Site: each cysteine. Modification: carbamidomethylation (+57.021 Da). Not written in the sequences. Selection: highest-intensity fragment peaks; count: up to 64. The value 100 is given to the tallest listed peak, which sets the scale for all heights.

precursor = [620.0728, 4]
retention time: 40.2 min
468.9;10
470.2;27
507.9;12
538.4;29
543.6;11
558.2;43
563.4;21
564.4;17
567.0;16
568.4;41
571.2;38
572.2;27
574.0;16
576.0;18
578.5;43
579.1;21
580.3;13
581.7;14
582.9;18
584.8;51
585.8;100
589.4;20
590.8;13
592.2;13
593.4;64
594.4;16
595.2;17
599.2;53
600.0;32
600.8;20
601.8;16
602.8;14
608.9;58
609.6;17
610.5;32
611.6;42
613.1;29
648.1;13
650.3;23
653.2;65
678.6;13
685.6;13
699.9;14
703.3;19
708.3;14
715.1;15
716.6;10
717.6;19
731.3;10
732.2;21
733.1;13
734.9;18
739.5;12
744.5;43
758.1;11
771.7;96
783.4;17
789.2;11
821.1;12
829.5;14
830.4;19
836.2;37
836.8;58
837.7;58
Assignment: unknown

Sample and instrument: Sample conditions: material: liver. Digestion: trypsin. Fragmentation was carried out by CID. Fragment masses are of low resolution, good to about 0.5 m/z.